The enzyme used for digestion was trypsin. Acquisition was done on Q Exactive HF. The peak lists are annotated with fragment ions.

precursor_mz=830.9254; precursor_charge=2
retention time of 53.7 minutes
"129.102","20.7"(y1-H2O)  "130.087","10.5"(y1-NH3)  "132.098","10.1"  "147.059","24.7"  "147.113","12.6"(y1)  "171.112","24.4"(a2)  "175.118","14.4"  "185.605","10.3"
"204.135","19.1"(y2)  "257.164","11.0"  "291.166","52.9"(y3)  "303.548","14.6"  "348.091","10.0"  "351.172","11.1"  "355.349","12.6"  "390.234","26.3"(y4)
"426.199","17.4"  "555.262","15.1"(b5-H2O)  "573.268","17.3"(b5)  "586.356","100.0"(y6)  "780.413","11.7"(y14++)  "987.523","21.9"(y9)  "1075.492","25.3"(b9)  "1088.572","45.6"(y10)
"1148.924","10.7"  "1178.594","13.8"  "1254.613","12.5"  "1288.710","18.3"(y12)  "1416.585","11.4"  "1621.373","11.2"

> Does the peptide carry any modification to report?
Yes, specifically propionamide on C3 and propionamide on C7.

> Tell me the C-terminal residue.
K, lysine.

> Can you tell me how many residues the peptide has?
Residues: 15.

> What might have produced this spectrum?
#1 TPC(+71.04)TVTC(+71.04)NIPVVSGK - near certain, 99%

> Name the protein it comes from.
Fibrinogen beta chain (FGB, P02676), residues 202 to 216.

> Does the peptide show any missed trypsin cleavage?
No, none.

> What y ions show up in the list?
y1, y2, y3, y4, y6, y9, y10, y12 and y14.

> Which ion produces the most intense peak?
m/z 586.356 is labelled y6, which refers to the last 6 residues (PVVSGK), charge 1+.